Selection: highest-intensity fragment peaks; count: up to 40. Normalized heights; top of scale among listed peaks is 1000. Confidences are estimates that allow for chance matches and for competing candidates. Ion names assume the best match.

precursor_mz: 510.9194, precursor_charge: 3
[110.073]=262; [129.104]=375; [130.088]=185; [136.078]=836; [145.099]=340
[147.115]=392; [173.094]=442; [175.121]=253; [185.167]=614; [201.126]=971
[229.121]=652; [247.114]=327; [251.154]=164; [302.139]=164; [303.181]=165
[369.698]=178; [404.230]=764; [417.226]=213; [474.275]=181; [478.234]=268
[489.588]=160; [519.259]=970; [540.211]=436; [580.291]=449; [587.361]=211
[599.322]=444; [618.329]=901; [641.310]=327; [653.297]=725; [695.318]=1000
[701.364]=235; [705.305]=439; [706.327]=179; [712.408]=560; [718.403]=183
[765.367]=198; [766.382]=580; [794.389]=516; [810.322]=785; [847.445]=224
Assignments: 175.121 y1 | 303.181 y3 | 404.230 y4 | 519.259 y5 | 618.329 y6 | 765.367 y7 | 540.211 b5 | 653.297 b6 | 766.382 b7 | 701.364 y7-CH4SO | 489.588 precursor-CH4SO^3 | 110.073 imm H
Possible sequences: {"SEHADILM[Oxidation]VDTAGR": "99%"}
Calculated monoisotopic mass: 1529.7144 Da | Matched intensity: 33% | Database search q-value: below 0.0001 | Protein's organism: Carnobacterium divergens | Residues the ladder does not order: S1-D5, A12-G13
Probable co-eluting peptide: TAEMIAEVR (2+, m/z 510.27): 173.094 b2 | 302.139 b3 | 474.275 y4 | 587.361 y5 | 718.403 y6 | 847.445 y7

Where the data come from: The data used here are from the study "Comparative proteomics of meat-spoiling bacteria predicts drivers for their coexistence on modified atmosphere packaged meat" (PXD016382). Recorded for this sample: material: bacterial cells; medium: meat simulation medium; time: exponential growth phase. Peptides were generated by digestion with trypsin. The spectra come from Q Exactive HF-X, and fragmentation was by HCD.